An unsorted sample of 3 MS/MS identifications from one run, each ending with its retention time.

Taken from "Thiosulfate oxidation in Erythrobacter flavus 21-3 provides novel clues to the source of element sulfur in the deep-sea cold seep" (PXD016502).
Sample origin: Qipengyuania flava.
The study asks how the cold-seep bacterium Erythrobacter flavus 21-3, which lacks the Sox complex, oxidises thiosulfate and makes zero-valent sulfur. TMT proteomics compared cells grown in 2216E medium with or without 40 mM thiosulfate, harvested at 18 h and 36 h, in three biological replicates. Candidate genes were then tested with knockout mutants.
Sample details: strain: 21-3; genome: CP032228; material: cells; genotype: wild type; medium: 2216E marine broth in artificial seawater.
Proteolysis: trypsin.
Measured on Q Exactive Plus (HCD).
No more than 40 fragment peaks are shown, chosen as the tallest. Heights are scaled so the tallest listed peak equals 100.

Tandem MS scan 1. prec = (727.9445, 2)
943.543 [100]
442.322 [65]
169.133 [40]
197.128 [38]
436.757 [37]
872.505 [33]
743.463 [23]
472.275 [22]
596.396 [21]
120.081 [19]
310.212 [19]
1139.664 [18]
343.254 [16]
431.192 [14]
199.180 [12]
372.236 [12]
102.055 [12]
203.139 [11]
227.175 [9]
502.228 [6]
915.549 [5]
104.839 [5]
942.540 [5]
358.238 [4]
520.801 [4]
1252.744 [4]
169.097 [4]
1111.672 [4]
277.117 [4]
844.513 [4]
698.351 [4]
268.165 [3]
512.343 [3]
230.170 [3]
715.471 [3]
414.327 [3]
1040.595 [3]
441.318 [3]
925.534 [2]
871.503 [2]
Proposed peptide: (+229.16)-LVPGFEAPVLLA
Estimated probability: 99%
Assigned peaks:
943.543 [100] <b7>
442.322 [65] <b2>
169.133 [40] <int(VP-CO)>
197.128 [38] <int(VP)>
436.757 [37] <?>
872.505 [33] <b6>
743.463 [23] <b5>
472.275 [22] <?>
596.396 [21] <b4>
120.081 [19] <imm F>
310.212 [19] <int(PVL)>
1139.664 [18] <b9>
343.254 [16] <b1>
431.192 [14] <int(PGFE)>
199.180 [12] <int(LL-CO)>
372.236 [12] <?>
102.055 [12] <imm E>
203.139 [11] <y2>
227.175 [9] <int(LL)>
502.228 [6] <int(PGFEA)>
915.549 [5] <a7>
104.839 [5] <?>
942.540 [5] <?>
358.238 [4] <?>
520.801 [4] <?>
1252.744 [4] <b10>
169.097 [4] <int(AP)>
1111.672 [4] <a9>
277.117 [4] <int(FE)>
844.513 [4] <a6>
698.351 [4] <?>
268.165 [3] <int(APV)>
512.343 [3] <y5>
230.170 [3] <whole tag>
715.471 [3] <a5>
414.327 [3] <a2>
1040.595 [3] <b8>
441.318 [3] <?>
925.534 [2] <b7-H2O>
871.503 [2] <?>
Recorded at 34.1 min

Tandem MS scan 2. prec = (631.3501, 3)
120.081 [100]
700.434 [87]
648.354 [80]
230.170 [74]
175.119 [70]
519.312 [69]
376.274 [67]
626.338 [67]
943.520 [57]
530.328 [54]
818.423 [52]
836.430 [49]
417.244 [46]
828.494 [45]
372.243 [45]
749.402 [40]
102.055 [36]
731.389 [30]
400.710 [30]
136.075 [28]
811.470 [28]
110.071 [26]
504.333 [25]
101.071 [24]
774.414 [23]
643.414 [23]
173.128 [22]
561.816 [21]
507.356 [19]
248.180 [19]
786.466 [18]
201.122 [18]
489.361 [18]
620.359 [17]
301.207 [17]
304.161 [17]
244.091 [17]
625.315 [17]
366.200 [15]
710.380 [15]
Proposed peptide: (+229.16)-AAFETSLDQGLIIER
Estimated probability: 99%
Assigned peaks:
120.081 [100] <imm F>
700.434 [87] <y6>
648.354 [80] <b4>
230.170 [74] <whole tag>
175.119 [70] <y1>
519.312 [69] <b3>
376.274 [67] <?>
626.338 [67] <?>
943.520 [57] <y8>
530.328 [54] <y4>
818.423 [52] <b6-H2O>
836.430 [49] <b6>
417.244 [46] <y3>
828.494 [45] <y7>
372.243 [45] <b2>
749.402 [40] <b5>
102.055 [36] <imm E>
731.389 [30] <b5-H2O>
400.710 [30] <?>
136.075 [28] <?>
811.470 [28] <y7-NH3>
110.071 [26] <?>
504.333 [25] <?>
101.071 [24] <imm Q>
774.414 [23] <?>
643.414 [23] <y5>
173.128 [22] <int(SL-CO)>
561.816 [21] <?>
507.356 [19] <?>
248.180 [19] <?>
786.466 [18] <?>
201.122 [18] <int(SL)>
489.361 [18] <?>
620.359 [17] <a4>
301.207 [17] <b1>
304.161 [17] <y2>
244.091 [17] <int(DQ)>
625.315 [17] <?>
366.200 [15] <?>
710.380 [15] <?>
Recorded at 27.2 min

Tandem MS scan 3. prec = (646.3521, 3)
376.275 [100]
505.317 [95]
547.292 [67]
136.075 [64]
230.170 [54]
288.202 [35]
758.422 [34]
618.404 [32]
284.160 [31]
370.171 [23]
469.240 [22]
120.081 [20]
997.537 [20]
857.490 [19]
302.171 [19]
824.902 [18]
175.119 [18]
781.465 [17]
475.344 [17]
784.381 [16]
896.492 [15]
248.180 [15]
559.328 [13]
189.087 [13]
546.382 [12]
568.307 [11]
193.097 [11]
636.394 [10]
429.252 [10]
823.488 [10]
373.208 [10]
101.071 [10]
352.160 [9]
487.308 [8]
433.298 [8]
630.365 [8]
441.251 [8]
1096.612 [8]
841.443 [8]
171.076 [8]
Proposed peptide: TSLAPGSQVVTDYLEK(+229.16)
Estimated probability: 99%
Assigned peaks:
376.275 [100] <y1>
505.317 [95] <y2>
547.292 [67] <?>
136.075 [64] <imm Y>
230.170 [54] <whole tag>
288.202 [35] <?>
758.422 [34] <?>
618.404 [32] <y3>
284.160 [31] <b3-H2O>
370.171 [23] <int(PGSQ)>
469.240 [22] <int(PGSQV)>
120.081 [20] <?>
997.537 [20] <y6>
857.490 [19] <?>
302.171 [19] <b3>
824.902 [18] <?>
175.119 [18] <?>
781.465 [17] <y4>
475.344 [17] <?>
784.381 [16] <?>
896.492 [15] <y5>
248.180 [15] <?>
559.328 [13] <?>
189.087 [13] <b2>
546.382 [12] <?>
568.307 [11] <int(PGSQVV)>
193.097 [11] <?>
636.394 [10] <?>
429.252 [10] <?>
823.488 [10] <?>
373.208 [10] <b4>
101.071 [10] <imm Q>
352.160 [9] <?>
487.308 [8] <y2-H2O>
433.298 [8] <?>
630.365 [8] <?>
441.251 [8] <?>
1096.612 [8] <y7>
841.443 [8] <b9>
171.076 [8] <b2-H2O>
Recorded at 25.5 min